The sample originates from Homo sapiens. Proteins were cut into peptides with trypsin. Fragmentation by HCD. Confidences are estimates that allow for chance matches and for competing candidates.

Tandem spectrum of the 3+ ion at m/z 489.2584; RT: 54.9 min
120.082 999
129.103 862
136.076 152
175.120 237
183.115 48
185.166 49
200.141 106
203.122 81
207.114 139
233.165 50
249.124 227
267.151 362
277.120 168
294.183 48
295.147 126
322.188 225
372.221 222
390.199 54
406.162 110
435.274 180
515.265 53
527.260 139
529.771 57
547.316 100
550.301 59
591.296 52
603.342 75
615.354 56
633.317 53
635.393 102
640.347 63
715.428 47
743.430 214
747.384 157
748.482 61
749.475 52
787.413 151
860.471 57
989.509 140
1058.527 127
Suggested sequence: FFLN[Deamidated]GVFIHDQK
Certainty: 0.99
Mods: deamidation on N4 | Formula: C71H100N16O18 | Theoretical neutral mass: 1464.7402 Da | Precursor error: +9.0 ppm | Share of listed intensity explained: 47% | Protein match: Cell cycle progression protein 1 (CCPG1, Q9ULG6) | Residues: 684-695 | Neutral mass: 1464.753 Da
Peak assignments:
120.082 999 imm. F
129.103 862 y1-H2O
136.076 152 n/a
175.120 237 n/a
183.115 48 n/a
185.166 49 n/a
200.141 106 n/a
203.122 81 n/a
207.114 139 n/a
233.165 50 n/a
249.124 227 n/a
267.151 362 a2
277.120 168 n/a
294.183 48 n/a
295.147 126 b2
322.188 225 n/a
372.221 222 n/a
390.199 54 y3
406.162 110 n/a
435.274 180 n/a
515.265 53 n/a
527.260 139 y4
529.771 57 y9++
547.316 100 n/a
550.301 59 n/a
591.296 52 n/a
603.342 75 n/a
615.354 56 n/a
633.317 53 n/a
635.393 102 n/a
640.347 63 y5
715.428 47 n/a
743.430 214 n/a
747.384 157 n/a
748.482 61 n/a
749.475 52 n/a
787.413 151 y6
860.471 57 n/a
989.509 140 n/a
1058.527 127 y9